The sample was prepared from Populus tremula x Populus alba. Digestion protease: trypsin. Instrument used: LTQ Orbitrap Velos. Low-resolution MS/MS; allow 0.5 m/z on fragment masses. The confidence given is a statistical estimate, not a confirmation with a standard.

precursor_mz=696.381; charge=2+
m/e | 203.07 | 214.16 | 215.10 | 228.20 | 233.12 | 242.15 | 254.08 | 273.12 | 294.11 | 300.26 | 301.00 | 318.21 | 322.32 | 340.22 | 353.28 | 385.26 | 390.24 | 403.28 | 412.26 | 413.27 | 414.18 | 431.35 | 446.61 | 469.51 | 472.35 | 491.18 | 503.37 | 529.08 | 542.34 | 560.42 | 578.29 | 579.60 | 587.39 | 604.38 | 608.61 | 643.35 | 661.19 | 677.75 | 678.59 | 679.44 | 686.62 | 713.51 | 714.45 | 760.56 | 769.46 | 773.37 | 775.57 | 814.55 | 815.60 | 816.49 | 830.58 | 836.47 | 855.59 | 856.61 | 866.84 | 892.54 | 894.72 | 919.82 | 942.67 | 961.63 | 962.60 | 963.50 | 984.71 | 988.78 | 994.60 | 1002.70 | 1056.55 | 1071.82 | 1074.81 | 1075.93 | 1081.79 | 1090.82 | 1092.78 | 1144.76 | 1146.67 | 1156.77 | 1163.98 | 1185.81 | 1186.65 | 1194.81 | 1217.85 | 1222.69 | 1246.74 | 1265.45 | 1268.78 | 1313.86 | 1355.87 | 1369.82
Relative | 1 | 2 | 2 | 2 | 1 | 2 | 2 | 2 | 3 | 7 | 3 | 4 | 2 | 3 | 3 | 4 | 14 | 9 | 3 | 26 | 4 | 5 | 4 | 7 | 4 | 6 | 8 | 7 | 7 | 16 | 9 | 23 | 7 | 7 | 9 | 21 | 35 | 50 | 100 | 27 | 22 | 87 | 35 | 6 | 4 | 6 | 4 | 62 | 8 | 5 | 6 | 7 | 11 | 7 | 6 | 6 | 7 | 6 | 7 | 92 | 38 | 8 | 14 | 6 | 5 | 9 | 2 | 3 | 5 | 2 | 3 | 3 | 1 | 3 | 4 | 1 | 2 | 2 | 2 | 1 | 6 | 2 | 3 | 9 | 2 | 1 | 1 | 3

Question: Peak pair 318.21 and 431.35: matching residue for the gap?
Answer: For a gap of 113.14, the match is leucine or isoleucine (L/I), with residue mass 113.08.

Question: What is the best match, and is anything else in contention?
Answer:
  ESTIFTPILSQR (prob. 99%)

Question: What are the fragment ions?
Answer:
ion	m/z
b3-H2O	300.26
b3	318.21
y3	390.24
a4	403.28
b4-H2O	413.27
b4-H2O M+1	414.18
b4	431.35
y4	503.37
b5-H2O	560.42
b5	578.29
y10-H2O(2+)	579.60
b6	679.44
y6	713.51
y6 M+1	714.45
y7	814.55
y7 M+1	815.60
y8	961.63
y8 M+1	962.60
b9-H2O	984.71
b9	1002.70
y9	1074.81
y9 M+1	1075.93
b11	1217.85

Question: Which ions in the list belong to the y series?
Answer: y3, y4, y6, y7, y8 and y9.

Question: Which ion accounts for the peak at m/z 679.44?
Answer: For m/z 679.44, the assignment is b6: the first 6 residues (ESTIFT), charge 1+.

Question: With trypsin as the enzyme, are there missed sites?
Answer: Zero.

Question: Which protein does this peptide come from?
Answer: Uncharacterized protein (POPTR_001G030100v4, A0ACC0TGN1, Populus trichocarpa), residues 623 to 634; it is shared, with other genes numbering 3.